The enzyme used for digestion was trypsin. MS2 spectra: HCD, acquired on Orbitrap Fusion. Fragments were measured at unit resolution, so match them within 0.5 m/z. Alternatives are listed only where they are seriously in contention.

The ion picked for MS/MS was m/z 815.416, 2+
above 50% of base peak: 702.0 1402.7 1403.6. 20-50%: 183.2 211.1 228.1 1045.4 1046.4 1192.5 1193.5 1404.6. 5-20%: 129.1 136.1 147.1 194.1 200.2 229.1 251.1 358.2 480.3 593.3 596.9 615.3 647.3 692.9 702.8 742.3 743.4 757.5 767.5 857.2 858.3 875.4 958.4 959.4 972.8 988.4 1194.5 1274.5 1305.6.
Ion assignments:
147.1 → y1
742.3 → y5
958.4 → y7
1045.4 → y8
1192.5 → y9
596.9 → y9²⁺
1305.6 → y10
1402.7 → y11
702.0 → y11²⁺
228.1 → b2
129.1 → y1-H2O
692.9 → y11-H2O²⁺
211.1 → b2-NH3
200.2 → a2
136.1 → Imm-Y
743.4 → y5 isotope
959.4 → y7 isotope
1046.4 → y8 isotope
1193.5 → y9 isotope
1403.6 → y11 isotope
Candidate: VQPLFSTDFYREK, probability 0.99
Modified residues: none | Molecular formula: C76H112N18O22 | Theoretical neutral mass: 1628.8199 Da | Cleavages seen: 7 of 12 | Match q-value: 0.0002